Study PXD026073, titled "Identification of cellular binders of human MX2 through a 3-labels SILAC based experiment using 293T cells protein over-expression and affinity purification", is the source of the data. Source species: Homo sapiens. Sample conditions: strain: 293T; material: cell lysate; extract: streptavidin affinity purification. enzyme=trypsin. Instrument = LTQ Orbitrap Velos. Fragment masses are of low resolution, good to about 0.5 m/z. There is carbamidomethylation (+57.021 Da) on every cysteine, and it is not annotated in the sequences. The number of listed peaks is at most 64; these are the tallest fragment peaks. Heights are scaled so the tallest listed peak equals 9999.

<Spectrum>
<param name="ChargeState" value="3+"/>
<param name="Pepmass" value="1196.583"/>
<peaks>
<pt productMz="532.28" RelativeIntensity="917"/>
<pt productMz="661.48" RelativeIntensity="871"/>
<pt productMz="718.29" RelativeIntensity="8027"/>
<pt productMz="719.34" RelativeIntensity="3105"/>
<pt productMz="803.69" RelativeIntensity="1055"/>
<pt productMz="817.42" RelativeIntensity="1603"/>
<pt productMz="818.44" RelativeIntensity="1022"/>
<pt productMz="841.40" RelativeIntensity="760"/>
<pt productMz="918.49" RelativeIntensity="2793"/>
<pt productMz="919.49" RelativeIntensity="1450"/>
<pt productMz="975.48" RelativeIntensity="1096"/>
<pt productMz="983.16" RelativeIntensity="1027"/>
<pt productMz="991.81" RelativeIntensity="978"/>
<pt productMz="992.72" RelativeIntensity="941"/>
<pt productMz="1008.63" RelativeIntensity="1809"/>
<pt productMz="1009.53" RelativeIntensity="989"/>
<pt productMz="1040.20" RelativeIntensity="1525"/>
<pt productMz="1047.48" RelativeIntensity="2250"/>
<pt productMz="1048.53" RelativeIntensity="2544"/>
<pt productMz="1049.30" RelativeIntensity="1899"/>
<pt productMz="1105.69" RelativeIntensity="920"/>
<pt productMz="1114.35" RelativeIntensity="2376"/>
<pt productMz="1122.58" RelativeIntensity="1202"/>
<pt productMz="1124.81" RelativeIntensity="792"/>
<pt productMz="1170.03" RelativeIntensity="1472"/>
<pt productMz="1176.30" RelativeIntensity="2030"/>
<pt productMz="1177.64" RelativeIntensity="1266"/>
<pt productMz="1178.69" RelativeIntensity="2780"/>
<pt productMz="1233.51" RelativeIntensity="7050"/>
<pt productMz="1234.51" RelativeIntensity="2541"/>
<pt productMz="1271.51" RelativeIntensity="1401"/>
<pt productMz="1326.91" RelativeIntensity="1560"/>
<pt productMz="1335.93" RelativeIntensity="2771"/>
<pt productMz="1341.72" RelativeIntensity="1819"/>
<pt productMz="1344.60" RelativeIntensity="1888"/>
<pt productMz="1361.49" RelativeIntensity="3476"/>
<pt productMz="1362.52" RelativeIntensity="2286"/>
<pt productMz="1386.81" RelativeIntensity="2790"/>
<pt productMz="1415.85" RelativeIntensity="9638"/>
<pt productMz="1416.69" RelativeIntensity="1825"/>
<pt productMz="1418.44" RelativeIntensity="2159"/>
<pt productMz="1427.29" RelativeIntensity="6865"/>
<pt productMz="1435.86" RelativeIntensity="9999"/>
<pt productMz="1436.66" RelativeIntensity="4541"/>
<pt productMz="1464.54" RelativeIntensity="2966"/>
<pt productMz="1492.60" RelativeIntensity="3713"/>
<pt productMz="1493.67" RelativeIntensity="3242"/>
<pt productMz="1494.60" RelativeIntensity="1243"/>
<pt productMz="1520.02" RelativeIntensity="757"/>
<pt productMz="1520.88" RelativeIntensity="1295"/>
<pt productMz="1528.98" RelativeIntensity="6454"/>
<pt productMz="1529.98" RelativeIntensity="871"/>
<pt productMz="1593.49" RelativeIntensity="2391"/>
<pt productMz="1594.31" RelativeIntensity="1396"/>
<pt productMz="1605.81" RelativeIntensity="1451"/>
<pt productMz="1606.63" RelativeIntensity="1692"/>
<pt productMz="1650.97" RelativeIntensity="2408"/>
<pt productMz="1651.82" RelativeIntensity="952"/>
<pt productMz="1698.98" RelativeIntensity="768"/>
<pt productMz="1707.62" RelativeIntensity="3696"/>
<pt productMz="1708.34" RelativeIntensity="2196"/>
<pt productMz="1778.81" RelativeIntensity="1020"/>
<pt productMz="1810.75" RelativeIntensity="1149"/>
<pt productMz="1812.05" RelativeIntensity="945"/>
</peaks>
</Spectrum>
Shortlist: unknown
Neutral mass: 3586.727 Da